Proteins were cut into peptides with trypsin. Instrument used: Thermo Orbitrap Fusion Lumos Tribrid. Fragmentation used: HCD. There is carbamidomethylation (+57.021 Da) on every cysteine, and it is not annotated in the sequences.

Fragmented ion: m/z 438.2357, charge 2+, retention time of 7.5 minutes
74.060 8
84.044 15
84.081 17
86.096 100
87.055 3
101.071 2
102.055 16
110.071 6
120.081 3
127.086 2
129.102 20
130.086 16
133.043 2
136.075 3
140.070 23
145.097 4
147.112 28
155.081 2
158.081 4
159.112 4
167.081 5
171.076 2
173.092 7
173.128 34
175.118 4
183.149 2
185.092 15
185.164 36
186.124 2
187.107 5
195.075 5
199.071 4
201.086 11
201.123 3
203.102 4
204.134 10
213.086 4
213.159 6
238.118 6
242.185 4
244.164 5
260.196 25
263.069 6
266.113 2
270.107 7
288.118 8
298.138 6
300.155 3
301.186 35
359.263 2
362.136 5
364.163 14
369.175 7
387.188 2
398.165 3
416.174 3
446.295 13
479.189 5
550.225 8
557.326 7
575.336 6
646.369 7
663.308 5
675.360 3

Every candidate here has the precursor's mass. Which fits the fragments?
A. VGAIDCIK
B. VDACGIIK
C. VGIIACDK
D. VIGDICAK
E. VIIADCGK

VIIADCGK, option E.

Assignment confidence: 0.99
Peak identities: 84.081 [immonium K-NH3] | 86.096 [immonium L/I] | 129.102 [y1-H2O] | 130.086 [y1-NH3] | 133.043 [immonium C(cam)] | 147.112 [y1] | 185.164 [a2] | 186.124 [y2-H2O] | 187.107 [y2-NH3] | 204.134 [y2] | 213.159 [b2] | 300.155 [internal IAD] | 364.163 [y3] | 479.189 [y4] | 550.225 [y5] | 663.308 [y6]